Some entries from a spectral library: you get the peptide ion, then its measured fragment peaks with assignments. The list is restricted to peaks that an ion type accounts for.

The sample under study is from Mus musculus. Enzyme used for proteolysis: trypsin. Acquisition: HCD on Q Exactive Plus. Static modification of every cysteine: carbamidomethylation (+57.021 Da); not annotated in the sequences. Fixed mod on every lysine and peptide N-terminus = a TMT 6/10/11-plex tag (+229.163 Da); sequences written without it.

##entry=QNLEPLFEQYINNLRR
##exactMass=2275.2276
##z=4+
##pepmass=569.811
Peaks
[101.071,48] "immonium Q"
[102.055,198] "immonium E"
[120.081,294] "immonium F"
[136.075,115] "immonium Y"
[175.118,270] "y1+"
[183.149,386] "internal PL-CO"
[211.143,222] "internal PL"
[230.169,170] "tag ion"
[249.123,50] "internal FE-CO"
[277.117,51] "internal FE"
[330.233,47] "a1+"
[358.228,270] "b1+"
[405.176,39] "internal FEQ"
[444.275,98] "a2+"
[472.270,999] "b2+"
[474.770,36] "y7++"
[538.800,114] "y8++"
[557.359,164] "a3+"
[585.354,334] "b3+"
[603.321,85] "y9++"
[655.361,78] "y5-NH3+"
[676.854,239] "y10++"
[686.401,44] "a4+"
[714.396,224] "b4+"
[733.396,97] "y11++"
[733.897,106] "y11++ iso1"
[768.445,48] "y6-NH3+"
[781.922,362] "y12++"
[931.506,53] "y7-NH3+"
[1059.564,38] "y8-NH3+"
END
Posterior probability: 99%

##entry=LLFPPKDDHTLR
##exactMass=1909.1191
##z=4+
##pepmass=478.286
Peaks
[110.071,221] "immonium H"
[120.081,916] "immonium F"
[158.092,70] "y1-NH3+"
[175.118,510] "y1+"
[230.169,565] "tag ion"
[253.092,50] "internal DH"
[254.652,72] "y4-H2O++"
[263.657,86] "y4++"
[288.202,61] "y2+"
[315.258,166] "a1+"
[321.171,60] "y5++"
[343.253,695] "b1+"
[389.249,182] "y3+"
[428.342,112] "a2+"
[436.579,59] "y9+++"
[436.914,70] "y9+++ iso1"
[456.337,999] "b2+"
[526.308,277] "y4+"
[557.312,75] "y7++"
[570.342,74] "internal PKD"
[575.410,90] "a3+"
[596.832,77] "y8-H2O++"
[603.405,403] "b3+"
[605.838,361] "y8++"
[641.335,88] "y5+"
[654.363,129] "y9++"
[667.396,68] "internal PPKD"
[685.369,125] "internal PKDD"
[692.914,64] "b8++"
[782.420,65] "internal PPKDD"
END
Posterior probability: 99%

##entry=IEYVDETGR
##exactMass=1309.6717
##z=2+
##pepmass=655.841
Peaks
[102.055,83] "immonium E"
[112.087,111] "immonium R-NH3"
[136.075,151] "immonium Y"
[158.092,335] "y1-NH3+"
[175.119,578] "y1+"
[215.114,170] "y2-NH3+"
[230.170,999] "tag ion"
[232.140,83] "y2+"
[245.076,91] "internal DE"
[293.112,69] "internal EY"
[315.259,282] "a1+"
[316.161,110] "y3-NH3+"
[333.187,445] "y3+"
[343.254,263] "b1+"
[444.219,114] "y4-H2O+"
[444.301,70] "a2+"
[462.230,743] "y4+"
[472.296,454] "b2+"
[607.363,66] "a3+"
[635.360,299] "b3+"
[676.324,64] "y6+"
[734.428,127] "b4+"
[839.386,183] "y7+"
[849.453,515] "b5+"
[968.429,162] "y8+"
[978.497,146] "b6+"
END
Posterior probability: 99%

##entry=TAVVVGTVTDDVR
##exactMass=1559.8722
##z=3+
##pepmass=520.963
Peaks
[158.092,71] "y1-NH3+"
[159.076,37] "internal GT"
[173.128,94] "internal TV-CO"
[175.118,294] "y1+"
[201.123,57] "internal TV"
[230.169,224] "tag ion"
[257.160,65] "y2-NH3+"
[274.186,999] "y2+"
[331.217,113] "b1+"
[332.107,87] "internal TDD"
[374.258,50] "a2+"
[389.213,135] "y3+"
[402.254,416] "b2+"
[473.327,142] "a3+"
[501.322,976] "b3+"
[504.240,63] "y4+"
[572.395,78] "a4+"
[600.390,820] "b4+"
[605.287,301] "y5+"
[699.458,111] "b5+"
[704.355,80] "y6+"
[756.478,77] "b6+"
[805.403,43] "y7+"
[839.515,57] "b7-H2O+"
[844.413,90] "y8-H2O+"
[862.423,134] "y8+"
[943.482,40] "y9-H2O+"
END
Posterior probability: 99%

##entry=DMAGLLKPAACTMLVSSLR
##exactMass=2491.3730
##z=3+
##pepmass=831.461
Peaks
[158.092,93] "y1-NH3+"
[175.118,396] "y1+"
[230.169,999] "tag ion"
[345.196,398] "b1+"
[448.241,82] "a2+"
[476.235,174] "b2+"
[547.272,144] "b3+"
[594.362,715] "b7++"
[604.294,232] "b4+"
[674.415,68] "y6+"
[678.408,102] "b9++"
[689.381,98] "a5+"
[713.926,72] "b10++"
[717.378,267] "b5+"
[793.937,79] "b11++"
[825.791,98] "prec-NH3+++"
[844.468,125] "b12++"
[909.982,126] "b13++"
[966.523,84] "b14++"
[1066.525,68] "y9+"
[1137.570,86] "y10+"
[1305.659,561] "y12+"
END
Posterior probability: 99%